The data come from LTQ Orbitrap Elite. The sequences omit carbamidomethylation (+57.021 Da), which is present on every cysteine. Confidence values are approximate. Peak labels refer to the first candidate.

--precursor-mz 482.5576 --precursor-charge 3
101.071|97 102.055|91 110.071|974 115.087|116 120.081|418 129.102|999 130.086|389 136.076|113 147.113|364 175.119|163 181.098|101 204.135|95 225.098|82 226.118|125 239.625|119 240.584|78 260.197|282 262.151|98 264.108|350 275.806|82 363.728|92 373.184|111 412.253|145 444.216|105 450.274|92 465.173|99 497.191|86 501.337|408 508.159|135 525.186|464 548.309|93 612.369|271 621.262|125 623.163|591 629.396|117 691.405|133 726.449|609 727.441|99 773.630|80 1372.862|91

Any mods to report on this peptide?
Yes, the peptide is modified: phosphorylation on S1 and oxidation on M4.

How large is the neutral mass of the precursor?
Mass (neutral) 1444.651 Da, computed as (m/z − 1.00728) × 3.

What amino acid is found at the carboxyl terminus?
K = lysine.

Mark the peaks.
101.071: imm. Q; 110.071: imm. H; 129.102: y1-H2O; 130.086: y1-NH3; 147.113: y1; 226.118: PQ internal; 260.197: y2; 264.108: b3-H3PO4; 363.728: y6++; 412.253: y7++; 501.337: y4; 525.186: b5-H3PO4; 612.369: y5-NH3; 623.163: b5; 629.396: y5; 726.449: y6; 727.441: y6 isotope

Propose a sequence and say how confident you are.
1. S[+79.9663]GHM[+15.9949]NPPQIQLK (99%)

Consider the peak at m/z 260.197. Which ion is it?
The signal at m/z 260.197 corresponds to y2, namely the last 2 residues (LK), charge 1+.

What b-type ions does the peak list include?
b5.